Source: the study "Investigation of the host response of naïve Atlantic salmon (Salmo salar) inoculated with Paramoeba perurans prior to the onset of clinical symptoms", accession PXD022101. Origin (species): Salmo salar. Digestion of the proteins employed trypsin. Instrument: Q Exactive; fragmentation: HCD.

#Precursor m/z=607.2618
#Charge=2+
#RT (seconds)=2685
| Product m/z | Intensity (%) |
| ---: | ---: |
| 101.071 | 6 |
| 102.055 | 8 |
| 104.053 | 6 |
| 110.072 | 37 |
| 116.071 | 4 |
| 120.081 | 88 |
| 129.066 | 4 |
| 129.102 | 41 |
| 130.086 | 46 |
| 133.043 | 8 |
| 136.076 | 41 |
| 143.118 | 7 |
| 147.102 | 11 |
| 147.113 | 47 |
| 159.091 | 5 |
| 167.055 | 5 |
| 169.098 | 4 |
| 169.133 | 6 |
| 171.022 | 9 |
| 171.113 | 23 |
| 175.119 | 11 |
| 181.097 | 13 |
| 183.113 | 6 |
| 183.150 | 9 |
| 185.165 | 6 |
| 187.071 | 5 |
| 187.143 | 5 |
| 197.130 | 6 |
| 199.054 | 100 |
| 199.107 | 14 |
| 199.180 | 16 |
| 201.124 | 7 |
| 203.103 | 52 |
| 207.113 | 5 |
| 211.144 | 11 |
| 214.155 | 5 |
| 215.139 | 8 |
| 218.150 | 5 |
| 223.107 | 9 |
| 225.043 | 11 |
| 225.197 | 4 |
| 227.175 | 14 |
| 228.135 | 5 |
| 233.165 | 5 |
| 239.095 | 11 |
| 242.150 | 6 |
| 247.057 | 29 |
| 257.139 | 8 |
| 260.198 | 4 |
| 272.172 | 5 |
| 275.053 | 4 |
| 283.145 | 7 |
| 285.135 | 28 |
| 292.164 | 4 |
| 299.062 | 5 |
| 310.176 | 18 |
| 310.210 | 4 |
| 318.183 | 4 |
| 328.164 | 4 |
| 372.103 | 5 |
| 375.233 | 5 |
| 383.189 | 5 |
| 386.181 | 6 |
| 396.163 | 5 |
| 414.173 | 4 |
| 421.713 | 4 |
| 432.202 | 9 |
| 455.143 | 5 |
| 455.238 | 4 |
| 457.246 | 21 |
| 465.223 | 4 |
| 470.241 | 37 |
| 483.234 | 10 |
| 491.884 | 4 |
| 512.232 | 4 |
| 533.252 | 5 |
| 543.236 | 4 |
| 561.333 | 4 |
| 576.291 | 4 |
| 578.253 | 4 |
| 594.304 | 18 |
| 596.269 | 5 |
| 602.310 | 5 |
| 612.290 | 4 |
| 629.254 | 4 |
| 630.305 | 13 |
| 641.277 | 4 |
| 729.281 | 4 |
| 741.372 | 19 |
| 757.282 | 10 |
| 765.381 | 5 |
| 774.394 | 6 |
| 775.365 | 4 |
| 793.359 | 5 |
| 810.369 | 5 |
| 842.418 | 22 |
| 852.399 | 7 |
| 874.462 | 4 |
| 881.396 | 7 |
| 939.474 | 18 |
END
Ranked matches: {"C[Pyro-carbamidomethyl]MPTFHFYK": 0.75}
Precursor neutral mass: 1212.509 Da
Identified fragments: 104.053 [imm M] | 110.072 [imm H] | 120.081 [imm F] | 129.102 [y1-H2O] | 130.086 [y1-NH3] | 136.076 [imm Y] | 147.113 [y1] | 247.057 [a2] | 275.053 [b2] | 292.164 [y2-H2O] | 310.176 [y2] | 372.103 [b3] | 386.181 [internal TFH] | 421.713 [y6++] | 432.202 [internal FHF] | 455.143 [b4-H2O] | 457.246 [y3] | 470.241 [y7++] | 483.234 [internal PTFH] | 533.252 [internal TFHF] | 576.291 [y4-H2O] | 594.304 [y4] | 630.305 [internal PTFHF] | 729.281 [a6] | 741.372 [y5] | 757.282 [b6] | 842.418 [y6] | 939.474 [y7]